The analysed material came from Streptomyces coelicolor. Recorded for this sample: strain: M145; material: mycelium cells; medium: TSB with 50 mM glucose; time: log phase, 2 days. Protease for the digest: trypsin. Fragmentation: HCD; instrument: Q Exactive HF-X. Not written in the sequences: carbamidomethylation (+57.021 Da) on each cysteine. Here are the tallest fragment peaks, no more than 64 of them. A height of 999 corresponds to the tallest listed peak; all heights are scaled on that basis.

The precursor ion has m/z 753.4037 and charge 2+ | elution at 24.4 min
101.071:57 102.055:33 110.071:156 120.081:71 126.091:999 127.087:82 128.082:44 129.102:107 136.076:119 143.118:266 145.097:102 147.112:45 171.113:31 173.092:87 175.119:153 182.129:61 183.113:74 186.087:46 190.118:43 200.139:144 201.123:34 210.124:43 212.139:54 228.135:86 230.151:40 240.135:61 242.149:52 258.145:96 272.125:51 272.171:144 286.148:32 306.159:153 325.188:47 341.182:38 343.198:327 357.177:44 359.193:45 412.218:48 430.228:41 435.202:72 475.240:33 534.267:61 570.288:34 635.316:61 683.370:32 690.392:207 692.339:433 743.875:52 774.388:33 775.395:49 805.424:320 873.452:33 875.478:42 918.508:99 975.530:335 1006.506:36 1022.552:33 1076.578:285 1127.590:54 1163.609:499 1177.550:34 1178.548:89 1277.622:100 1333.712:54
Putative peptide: TAK[+42.0106]STGLIGTVEMR 99%
Mods: acetylation on K3
Calculated monoisotopic mass: 1504.7919 Da
Intensity explained: 69%
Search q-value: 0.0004
Protein's organism: Streptomyces coelicolor
Assignments: 175.119 [y(1)]; 306.159 [y(2)]; 435.202 [y(3)]; 534.267 [y(4)]; 635.316 [y(5)]; 692.339 [y(6)]; 805.424 [y(7)]; 918.508 [y(8)]; 975.530 [y(9)]; 1076.578 [y(10)]; 1163.609 [y(11)]; 1333.712 [y(12)]; 173.092 [b(2)]; 343.198 [b(3)]; 430.228 [b(4)]; 325.188 [b(3)-H2O]; 412.218 [b(4)-H2O]; 570.288 [b(6)-H2O]; 683.370 [b(7)-H2O]; 145.097 [a(2)]; 171.113 [GL internal]; 183.113 [TV-H2O internal]; 201.123 [TV internal]; 230.151 [K[+42.0106]S-CO internal]; 240.135 [K[+42.0106]S-H2O internal]; 242.149 [AK[+42.0106] internal]; 258.145 [K[+42.0106]S internal]; 341.182 [K[+42.0106]ST-H2O internal]; 359.193 [K[+42.0106]ST internal]; 102.055 [immonium E]; 126.091 [immonium K(ac)-NH3]; 143.118 [immonium K(ac)]